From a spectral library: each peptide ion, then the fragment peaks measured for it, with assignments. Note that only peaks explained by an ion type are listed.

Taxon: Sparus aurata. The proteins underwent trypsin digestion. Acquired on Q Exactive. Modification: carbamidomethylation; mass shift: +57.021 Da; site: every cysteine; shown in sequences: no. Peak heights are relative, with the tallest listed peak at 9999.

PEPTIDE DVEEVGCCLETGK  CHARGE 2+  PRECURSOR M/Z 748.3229
129.102  828 y1-H2O
147.113  872 y1
187.108  9999 a2
204.134  1214 y2
215.103  5898 b2
229.118  939 internal VE
241.082  1860 internal EE-H2O
259.093  4162 internal EE
305.182  2475 y3
344.145  2199 b3
378.090  748 internal GCC
416.212  1031 y4-H2O
434.225  1568 y4
455.175  700 b4-H2O
473.189  3715 b4
547.308  690 y5
707.338  1915 y6
867.366  1057 y7
924.391  7504 y8
1023.456  2302 y9
1152.505  1041 y10
Estimated probability: 99%

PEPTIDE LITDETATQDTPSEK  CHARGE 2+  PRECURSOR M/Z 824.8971
129.102  4497 y1-H2O
147.113  1160 y1
199.180  9999 a2
217.082  2646 internal TD
227.175  4719 b2
346.123  1992 internal TDE
363.187  1346 y3
460.239  7455 y4
561.287  4885 y5
676.312  1382 y6
787.344  2004 y7-NH3
804.366  1692 y7
905.420  3830 y8
976.458  3816 y9
1077.505  3701 y10
1321.566  2311 y12
1422.621  4145 y13
Estimated probability: 99%